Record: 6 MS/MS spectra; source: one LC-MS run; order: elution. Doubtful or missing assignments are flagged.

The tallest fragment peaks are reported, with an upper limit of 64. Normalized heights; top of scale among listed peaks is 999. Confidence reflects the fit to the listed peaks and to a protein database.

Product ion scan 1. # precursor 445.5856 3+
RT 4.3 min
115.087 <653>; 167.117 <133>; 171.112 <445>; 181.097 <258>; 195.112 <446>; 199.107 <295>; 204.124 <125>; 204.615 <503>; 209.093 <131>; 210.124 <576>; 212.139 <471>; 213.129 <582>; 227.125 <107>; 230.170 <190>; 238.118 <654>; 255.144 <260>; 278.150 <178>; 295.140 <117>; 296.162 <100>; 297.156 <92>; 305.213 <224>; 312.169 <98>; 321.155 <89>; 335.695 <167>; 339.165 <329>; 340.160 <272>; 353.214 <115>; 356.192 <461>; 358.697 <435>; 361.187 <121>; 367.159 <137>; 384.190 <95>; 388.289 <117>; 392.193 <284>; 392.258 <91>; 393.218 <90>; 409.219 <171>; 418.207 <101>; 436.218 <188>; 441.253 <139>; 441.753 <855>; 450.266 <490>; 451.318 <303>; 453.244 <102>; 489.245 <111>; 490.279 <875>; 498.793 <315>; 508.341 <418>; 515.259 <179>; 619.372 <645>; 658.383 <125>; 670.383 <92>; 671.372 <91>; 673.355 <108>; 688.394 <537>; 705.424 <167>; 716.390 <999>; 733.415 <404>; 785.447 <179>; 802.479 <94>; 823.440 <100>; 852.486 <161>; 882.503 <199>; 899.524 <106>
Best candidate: (tmtpro)-VSQARAGEGR (leaning)
Fragment matches:
y3^2: 181.10
y7^2: 358.70
y3: 361.19
y4: 418.21
y5: 489.25
b3: 619.37
y7: 716.39

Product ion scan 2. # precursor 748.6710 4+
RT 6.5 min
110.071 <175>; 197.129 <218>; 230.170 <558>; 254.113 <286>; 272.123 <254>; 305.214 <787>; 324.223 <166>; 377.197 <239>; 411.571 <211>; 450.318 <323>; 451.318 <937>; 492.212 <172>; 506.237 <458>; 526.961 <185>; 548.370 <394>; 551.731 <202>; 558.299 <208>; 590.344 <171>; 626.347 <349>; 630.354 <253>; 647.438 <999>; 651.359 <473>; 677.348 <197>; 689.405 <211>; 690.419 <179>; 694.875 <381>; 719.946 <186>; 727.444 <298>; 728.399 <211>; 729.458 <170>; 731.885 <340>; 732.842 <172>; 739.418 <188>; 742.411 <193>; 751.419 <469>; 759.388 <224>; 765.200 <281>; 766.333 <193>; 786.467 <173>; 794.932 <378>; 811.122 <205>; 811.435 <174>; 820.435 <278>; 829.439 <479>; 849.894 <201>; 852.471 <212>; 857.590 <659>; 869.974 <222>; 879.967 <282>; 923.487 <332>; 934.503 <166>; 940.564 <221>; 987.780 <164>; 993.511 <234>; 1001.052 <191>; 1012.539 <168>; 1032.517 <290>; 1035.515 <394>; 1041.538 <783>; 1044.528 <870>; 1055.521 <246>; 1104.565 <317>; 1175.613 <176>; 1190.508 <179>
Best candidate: (tmtpro)-GRPALASQESSLSSTSPSSPLPVK(tmtpro) (fairly confident)
Backbone bonds with an ion: 6 of 23
Protein match: Ubiquitin carboxyl-terminal hydrolase 31 (USP31, Q70CQ4)
Fragment matches:
SPS-H2O internal: 254.11
SPS internal: 272.12
intact tag: 305.21
y3^2: 324.22
y1: 451.32
y3: 647.44
b10^2: 651.36
b11^2: 694.88
b12-H2O^2: 742.41
b12^2: 751.42
b13^2: 794.93
b14-H2O^2: 829.44
b15-H2O^2: 879.97
b16-H2O^2: 923.49
b7-NH3: 940.56

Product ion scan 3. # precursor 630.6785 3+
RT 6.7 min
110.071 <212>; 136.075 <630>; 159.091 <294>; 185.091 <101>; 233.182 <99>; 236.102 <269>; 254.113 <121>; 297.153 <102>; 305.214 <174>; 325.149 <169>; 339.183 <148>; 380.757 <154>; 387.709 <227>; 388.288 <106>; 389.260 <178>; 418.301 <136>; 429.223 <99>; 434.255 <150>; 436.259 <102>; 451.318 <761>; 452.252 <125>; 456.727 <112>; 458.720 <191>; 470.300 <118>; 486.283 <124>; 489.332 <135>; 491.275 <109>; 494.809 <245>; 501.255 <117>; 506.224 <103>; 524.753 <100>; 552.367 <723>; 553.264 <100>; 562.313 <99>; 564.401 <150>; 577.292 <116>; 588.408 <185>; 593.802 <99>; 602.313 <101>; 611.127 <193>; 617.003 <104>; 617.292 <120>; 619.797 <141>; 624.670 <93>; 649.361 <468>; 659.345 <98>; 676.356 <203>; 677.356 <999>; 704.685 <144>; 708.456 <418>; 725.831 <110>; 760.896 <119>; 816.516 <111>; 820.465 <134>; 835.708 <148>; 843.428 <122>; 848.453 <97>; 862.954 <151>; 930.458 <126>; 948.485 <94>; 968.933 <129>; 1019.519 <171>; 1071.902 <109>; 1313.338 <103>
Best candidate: (tmtpro)-EGWPSSAYGVTK(tmtpro) (confident)
Backbone bonds with an ion: 8 of 11
Protein match: Carbonyl reductase [NADPH] 1 (CBR1, P16152)
Fragment matches:
imm Y: 136.08
imm W: 159.09
PS internal: 185.09
intact tag: 305.21
b1: 434.26
y5^2: 436.26
y1: 451.32
b2: 491.28
PSSAY internal: 506.22
y2: 552.37
p-H2O^3: 624.67
a3: 649.36
b3-H2O: 659.35
b3: 677.36
y4: 708.46
b5-H2O: 843.43
b6-H2O: 930.46
b6: 948.49
b7: 1019.52

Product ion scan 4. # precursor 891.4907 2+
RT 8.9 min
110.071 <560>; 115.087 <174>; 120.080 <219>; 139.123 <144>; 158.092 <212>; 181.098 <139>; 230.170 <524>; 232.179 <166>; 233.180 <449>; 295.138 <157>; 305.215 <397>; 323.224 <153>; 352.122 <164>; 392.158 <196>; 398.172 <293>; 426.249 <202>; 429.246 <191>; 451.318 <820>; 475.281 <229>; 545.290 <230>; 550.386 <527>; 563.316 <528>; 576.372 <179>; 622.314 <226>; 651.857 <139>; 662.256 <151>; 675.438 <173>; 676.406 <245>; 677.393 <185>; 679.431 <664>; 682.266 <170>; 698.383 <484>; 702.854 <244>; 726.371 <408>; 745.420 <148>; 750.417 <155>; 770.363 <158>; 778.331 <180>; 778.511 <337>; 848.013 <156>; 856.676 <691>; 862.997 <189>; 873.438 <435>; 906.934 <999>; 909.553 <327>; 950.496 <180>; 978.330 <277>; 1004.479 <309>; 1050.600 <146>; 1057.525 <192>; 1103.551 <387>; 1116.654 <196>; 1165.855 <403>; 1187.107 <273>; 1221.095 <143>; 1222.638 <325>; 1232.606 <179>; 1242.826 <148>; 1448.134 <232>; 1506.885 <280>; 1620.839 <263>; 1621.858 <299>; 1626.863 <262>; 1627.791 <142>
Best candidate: (tmtpro)-GNSYFMVEVK(tmtpro) (confident)
Backbone bonds with an ion: 7 of 9
Protein match: Beta-Ala-His dipeptidase (CNDP1, Q96KN2)
Fragment matches:
imm F: 120.08
intact tag: 305.22
SYF internal: 398.17
y1: 451.32
b3-H2O: 545.29
y2: 550.39
b3: 563.32
y3: 679.43
a4: 698.38
b4: 726.37
y4: 778.51
b5: 873.44
y5: 909.55
b6: 1004.48
b7: 1103.55
b8: 1232.61

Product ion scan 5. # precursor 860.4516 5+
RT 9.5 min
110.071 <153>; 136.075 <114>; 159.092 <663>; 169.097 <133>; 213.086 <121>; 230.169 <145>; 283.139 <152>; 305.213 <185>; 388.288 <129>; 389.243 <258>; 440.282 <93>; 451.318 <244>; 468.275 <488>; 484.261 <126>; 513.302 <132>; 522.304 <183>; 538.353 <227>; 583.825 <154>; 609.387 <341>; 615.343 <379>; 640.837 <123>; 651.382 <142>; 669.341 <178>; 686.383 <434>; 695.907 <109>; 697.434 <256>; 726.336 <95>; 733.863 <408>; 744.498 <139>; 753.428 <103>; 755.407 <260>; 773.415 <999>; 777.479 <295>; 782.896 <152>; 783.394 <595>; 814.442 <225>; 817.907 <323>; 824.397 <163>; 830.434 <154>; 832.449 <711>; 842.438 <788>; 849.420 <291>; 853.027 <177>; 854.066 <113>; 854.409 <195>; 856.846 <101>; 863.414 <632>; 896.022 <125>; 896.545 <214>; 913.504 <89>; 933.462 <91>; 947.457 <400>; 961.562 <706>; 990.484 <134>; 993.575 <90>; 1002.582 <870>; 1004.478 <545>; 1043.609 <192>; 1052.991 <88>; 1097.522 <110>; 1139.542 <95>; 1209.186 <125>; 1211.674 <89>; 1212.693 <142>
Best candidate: (tmtpro)-AFQYVETHGEVC(cam)PANWTPDSPTIK(tmtpro)PSPAASK(tmtpro) (confident)
Backbone bonds with an ion: 20 of 30
Protein match: Thioredoxin-dependent peroxide reductase, mitochondrial (PRDX3, P30048)
Fragment matches:
imm H: 110.07
imm Y: 136.08
imm W: 159.09
PA internal: 169.10
PD internal: 213.09
PAN internal: 283.14
intact tag: 305.21
y5^2: 389.24
y1: 451.32
y2: 538.35
y3: 609.39
b8^2: 640.84
b3: 651.38
b9^2: 669.34
y8^2: 697.43
b10^2: 733.86
y5: 777.48
b11^2: 783.39
b4: 814.44
y11^2: 853.03
b12-H2O^2: 854.41
p-H2O^5: 856.85
b12^2: 863.41
y12^2: 896.55
b5: 913.50
b14^2: 947.46
y7: 961.56
y14-H2O^2: 993.58
y14^2: 1002.58
b15^2: 1004.48
b16^2: 1097.52
b17-NH3^2: 1139.54

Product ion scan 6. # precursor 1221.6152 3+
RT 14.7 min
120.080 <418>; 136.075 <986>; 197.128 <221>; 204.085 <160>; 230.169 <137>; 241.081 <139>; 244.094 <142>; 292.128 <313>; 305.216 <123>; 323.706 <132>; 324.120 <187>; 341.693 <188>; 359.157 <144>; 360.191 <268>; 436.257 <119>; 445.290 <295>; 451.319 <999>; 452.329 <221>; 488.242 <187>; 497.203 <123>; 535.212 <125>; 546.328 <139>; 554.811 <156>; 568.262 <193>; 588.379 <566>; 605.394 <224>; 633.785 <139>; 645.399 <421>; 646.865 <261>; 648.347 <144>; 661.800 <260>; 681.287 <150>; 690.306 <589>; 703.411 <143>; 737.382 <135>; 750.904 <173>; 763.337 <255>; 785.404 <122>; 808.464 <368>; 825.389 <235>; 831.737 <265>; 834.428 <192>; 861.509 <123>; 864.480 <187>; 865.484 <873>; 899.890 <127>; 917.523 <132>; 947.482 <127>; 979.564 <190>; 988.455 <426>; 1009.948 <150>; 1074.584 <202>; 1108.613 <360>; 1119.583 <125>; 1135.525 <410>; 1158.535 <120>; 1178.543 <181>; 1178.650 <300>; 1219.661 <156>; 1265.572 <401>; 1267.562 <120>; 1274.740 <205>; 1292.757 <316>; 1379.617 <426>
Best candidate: (tmtpro)-MTQC(cam)YFEGGYQETPVYLLAELGYGHK(tmtpro) (fairly confident)
Backbone bonds with an ion: 10 of 25
Protein match: 5-oxoprolinase (OPLAH, O14841)
Fragment matches:
imm F: 120.08
imm Y: 136.08
EGG internal: 244.09
intact tag: 305.22
QET internal: 359.16
PVY internal: 360.19
b1: 436.26
y1: 451.32
YFEG internal: 497.20
y2: 588.38
y3: 645.40
y4: 808.46
b4: 825.39
y5: 865.48
b5: 988.46
b6: 1135.53
y8: 1178.65

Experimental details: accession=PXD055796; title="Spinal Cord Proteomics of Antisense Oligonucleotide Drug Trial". The specimen is from Homo sapiens. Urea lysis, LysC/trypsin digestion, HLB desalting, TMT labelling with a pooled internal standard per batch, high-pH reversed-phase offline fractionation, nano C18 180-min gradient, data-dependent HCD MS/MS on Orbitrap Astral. The sample: run type: fraction series; material: spinal cord tissue; extract: high-pH reversed-phase peptide fraction; fraction: 05. Digestion was done with trypsin. Acquisition details: instrument Orbitrap Astral, fragmentation HCD.